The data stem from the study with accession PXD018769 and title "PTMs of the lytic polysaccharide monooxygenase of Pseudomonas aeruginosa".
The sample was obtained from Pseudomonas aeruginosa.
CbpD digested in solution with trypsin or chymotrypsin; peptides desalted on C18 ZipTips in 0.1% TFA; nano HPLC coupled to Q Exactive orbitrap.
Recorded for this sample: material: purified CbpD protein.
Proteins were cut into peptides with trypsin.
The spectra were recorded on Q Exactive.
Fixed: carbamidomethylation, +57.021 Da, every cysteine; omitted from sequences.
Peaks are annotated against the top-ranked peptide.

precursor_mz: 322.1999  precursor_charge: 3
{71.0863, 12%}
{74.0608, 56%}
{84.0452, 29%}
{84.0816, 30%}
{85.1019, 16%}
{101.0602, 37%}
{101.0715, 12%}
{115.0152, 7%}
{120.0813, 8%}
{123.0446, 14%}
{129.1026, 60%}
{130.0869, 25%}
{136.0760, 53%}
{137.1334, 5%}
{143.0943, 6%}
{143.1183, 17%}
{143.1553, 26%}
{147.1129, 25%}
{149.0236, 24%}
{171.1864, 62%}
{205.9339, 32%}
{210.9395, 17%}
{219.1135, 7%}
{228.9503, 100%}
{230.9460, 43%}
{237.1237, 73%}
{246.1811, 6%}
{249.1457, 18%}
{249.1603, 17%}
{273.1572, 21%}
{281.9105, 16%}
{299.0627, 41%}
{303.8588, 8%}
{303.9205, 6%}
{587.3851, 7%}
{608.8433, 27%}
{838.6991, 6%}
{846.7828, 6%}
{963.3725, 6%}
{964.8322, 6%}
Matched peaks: 147.1129 [y1 +K], 74.0608 [y1²⁺], 246.1811 [y2 +V], 587.3851 [y5 +KNV], 129.1026 [y1-H2O], 130.0869 [y1-NH3], 237.1237 [a2], 84.0816 [K-NH3 immonium], 136.0760 [Y immonium]
Call: TYIKNVVK [high]
Modifications: none | Molecular formula: C45H77N11O12 | Calculated monoisotopic mass: 963.5753 Da | Bond coverage: 3 of 7 | Source protein: Small ribosomal subunit protein bS20 (rpsT, Q9HVM1) | Organism: Pseudomonas aeruginosa | Precursor neutral mass: 963.578 Da | Stretches of unproven order: T1-I3, K4-V6